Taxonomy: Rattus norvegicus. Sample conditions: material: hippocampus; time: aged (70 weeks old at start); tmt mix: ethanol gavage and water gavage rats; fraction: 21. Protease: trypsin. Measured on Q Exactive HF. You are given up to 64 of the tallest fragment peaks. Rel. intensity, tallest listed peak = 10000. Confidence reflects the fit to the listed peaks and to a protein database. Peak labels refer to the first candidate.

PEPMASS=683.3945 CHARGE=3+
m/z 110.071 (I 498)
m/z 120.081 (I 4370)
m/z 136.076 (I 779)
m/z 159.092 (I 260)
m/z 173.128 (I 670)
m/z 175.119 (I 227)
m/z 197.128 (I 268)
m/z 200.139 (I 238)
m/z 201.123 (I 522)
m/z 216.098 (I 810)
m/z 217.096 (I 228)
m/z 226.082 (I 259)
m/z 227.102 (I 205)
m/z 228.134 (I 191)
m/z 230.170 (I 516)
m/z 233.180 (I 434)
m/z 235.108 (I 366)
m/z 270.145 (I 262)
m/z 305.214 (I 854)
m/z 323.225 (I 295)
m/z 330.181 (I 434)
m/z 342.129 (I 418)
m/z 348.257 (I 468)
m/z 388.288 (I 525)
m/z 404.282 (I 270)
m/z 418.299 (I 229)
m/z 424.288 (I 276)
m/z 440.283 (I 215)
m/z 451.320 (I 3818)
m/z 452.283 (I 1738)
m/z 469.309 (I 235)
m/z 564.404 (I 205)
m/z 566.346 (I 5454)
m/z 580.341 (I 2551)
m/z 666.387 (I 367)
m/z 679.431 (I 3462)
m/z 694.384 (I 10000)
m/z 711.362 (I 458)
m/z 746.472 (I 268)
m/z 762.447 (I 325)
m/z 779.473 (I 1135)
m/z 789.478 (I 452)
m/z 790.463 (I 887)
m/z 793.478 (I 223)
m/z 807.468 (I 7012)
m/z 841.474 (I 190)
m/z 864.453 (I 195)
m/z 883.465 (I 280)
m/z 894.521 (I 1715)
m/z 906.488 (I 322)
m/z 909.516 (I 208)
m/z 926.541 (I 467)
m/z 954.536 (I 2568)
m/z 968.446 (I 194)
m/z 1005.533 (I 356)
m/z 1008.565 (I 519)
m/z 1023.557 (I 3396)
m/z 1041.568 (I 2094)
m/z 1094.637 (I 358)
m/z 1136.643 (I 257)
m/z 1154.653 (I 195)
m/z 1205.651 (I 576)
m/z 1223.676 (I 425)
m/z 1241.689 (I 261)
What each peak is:
- y1+, 451.32
- y2+, 566.35
- y3+, 679.43
- y5+, 894.52
- y7+, 1094.64
- b1+, 452.28
- b2+, 580.34
- b3+, 694.38
- b4+, 807.47
- b5+, 954.54
- b6+, 1041.57
- b7+, 1154.65
- b8+, 1241.69
- y4-H2O+, 789.48
- y4-NH3+, 790.46
- b6-H2O+, 1023.56
- b7-H2O+, 1136.64
- b8-H2O+, 1223.68
- a1+, 424.29
- a3+, 666.39
- a4+, 779.47
- a5+, 926.54
- SL-CO internal, 173.13
- NL-CO internal, 200.14
- SL internal, 201.12
- SQ internal, 216.10
- FS-H2O internal, 217.10
- NL internal, 228.13
- FS internal, 235.11
- imm. F, 120.08
- cleaved tag, 305.21
Interpretation: (tmtpro)-FQNLFSLSQLDK(tmtpro)
P(correct): 99%
Mods: a TMTpro tag on the N-terminus and a TMTpro tag on K12
Elemental formula: C82[13C]14H152N18[15N]4O26
Calculated monoisotopic mass: 2047.1599 Da
Error: +0.9 ppm
Backbone bonds with an ion: 11 of 11
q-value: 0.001
Measured neutral mass: 2047.162 Da